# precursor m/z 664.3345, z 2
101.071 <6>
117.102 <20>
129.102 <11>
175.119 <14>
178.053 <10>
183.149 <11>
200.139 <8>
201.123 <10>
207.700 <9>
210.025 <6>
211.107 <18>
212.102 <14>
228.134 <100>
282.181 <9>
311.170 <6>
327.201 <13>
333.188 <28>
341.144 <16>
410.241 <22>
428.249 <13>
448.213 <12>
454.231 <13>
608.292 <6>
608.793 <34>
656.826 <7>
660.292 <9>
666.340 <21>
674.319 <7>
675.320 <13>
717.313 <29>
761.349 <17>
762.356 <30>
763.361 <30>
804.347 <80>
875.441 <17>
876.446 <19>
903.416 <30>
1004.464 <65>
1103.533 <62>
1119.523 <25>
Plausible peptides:
- LPNELSGGEQQR [good, 85%]
Modifications: none
Calculated monoisotopic mass: 1326.6528 Da
Intensity explained: 8%
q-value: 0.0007
Protein's organism: Amycolatopsis mediterranei
Observed mass: 1326.654 Da
Residues the ladder does not order: L1-E4, G7-Q11
Assignments:
y7 761.35
y1 175.12
b4 454.23
a2 183.15
y6 674.32
immonium Q 101.07

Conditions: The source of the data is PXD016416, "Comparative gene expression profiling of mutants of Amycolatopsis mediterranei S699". The biological material was derived from Amycolatopsis mediterranei S699. The proteins were cleaved with trypsin. For these measurements the instrument was Q Exactive.